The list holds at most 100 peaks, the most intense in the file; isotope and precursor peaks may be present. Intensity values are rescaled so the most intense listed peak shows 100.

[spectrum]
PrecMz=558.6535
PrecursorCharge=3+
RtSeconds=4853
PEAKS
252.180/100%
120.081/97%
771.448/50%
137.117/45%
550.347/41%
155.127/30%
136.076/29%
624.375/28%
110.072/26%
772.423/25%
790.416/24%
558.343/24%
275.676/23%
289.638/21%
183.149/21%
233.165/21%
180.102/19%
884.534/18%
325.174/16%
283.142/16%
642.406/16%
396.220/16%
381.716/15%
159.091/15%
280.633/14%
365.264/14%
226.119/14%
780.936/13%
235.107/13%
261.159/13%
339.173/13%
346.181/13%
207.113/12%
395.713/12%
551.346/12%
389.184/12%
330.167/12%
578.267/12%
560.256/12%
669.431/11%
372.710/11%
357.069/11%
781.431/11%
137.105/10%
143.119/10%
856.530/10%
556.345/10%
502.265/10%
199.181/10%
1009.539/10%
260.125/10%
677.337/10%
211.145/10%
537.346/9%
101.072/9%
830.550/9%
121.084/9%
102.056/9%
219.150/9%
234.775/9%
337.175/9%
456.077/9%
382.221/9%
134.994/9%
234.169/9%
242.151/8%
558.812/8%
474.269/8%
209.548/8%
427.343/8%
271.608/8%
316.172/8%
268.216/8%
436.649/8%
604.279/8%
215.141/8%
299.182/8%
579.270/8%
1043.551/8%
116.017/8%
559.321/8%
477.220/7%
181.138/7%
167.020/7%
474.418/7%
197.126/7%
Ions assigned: 101.072 Q immonium, 110.072 H immonium, 120.081 F immonium, 121.084 F immonium isotope, 137.117 y1-H2O, 155.127 y1, 183.149 a2, 197.126 internal-TL-H2O, 207.113 internal-FS-CO, 211.145 b2, 215.141 internal-TL, 233.165 internal-LF-CO, 234.169 y2-H2O, 235.107 internal-FS, 252.180 y2, 260.125 internal-SAT, 261.159 internal-LF, 337.175 b7-H2O++, 346.181 b7++, 365.264 y3, 395.713 b8++, 477.220 internal-PGGHQ, 537.346 y5, 578.267 internal-PGGHQT, 579.270 internal-PGGHQT isotope, 624.375 y6, 771.448 y7, 780.936 y15++, 781.431 y15++ isotope, 790.416 b8, 884.534 y8
Best match: LPGGHQTVLFSATLPK[+8.0142] 0.99
Molecular formula: C71[13C]6H124N18[15N]2O21 | Theoretical neutral mass: 1672.9392 Da | Protein: ATP-dependent RNA helicase DDX54 (DDX54, Q8TDD1) | Neutral mass: 1672.939 Da

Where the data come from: Species sampled: Homo sapiens. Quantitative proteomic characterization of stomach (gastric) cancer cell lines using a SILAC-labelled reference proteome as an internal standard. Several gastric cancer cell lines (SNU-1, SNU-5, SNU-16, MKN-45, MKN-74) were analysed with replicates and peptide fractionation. Recorded for this sample: strain: SNU-1; material: cells; health: stomach cancer; fraction: fraction 7. enzyme=trypsin. Setup: Q Exactive, HCD.